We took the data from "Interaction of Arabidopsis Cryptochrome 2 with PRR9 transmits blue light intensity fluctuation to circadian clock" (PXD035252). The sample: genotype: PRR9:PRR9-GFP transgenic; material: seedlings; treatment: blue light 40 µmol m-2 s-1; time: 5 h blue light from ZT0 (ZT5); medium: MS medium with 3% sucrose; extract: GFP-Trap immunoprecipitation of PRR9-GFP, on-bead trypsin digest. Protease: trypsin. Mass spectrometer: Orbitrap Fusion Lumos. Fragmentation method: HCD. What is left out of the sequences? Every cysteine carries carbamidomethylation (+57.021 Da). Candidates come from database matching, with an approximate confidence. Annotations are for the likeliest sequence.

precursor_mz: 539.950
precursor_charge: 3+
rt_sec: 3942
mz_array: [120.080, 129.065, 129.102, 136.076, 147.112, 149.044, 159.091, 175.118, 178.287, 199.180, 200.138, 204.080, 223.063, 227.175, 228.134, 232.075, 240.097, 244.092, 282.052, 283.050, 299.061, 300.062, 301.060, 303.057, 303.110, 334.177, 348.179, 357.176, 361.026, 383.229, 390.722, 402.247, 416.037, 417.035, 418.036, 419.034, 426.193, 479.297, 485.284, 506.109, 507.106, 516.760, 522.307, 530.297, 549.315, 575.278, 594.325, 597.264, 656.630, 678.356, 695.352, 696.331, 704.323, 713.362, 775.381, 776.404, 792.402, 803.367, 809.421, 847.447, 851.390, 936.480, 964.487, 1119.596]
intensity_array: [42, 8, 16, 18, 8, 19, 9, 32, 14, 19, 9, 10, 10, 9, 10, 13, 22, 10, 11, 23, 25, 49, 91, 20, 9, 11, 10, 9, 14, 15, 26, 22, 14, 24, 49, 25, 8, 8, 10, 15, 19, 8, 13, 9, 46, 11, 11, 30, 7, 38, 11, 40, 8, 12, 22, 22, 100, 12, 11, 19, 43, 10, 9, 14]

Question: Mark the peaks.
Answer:
y1 +R: 175.12
y3 +NL: 402.25
y4 +F: 549.32
y5 +E: 678.36
y6 +N: 792.40
y9 +DVI: 1119.60
b6: 713.36
b6++: 357.18
y6-NH3: 775.38
b2-NH3: 240.10
b5-NH3: 597.26
b6-H2O: 695.35
b6-NH3: 696.33
b6-H2O++: 348.18
b7-NH3: 809.42
immonium F: 120.08

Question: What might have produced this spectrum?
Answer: QQNKDVINEFNLR (prob. 99%)

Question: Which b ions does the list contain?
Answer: b6.

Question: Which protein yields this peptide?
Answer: Eukaryotic translation initiation factor 5B (AT9943_LOCUS5686, A0A7G2E3E1), residues 850 to 862; number of other genes with the same peptide: 8.

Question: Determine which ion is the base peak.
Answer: Identity of m/z 792.402: y6 - the last 6 residues (NEFNLR), charge 1+.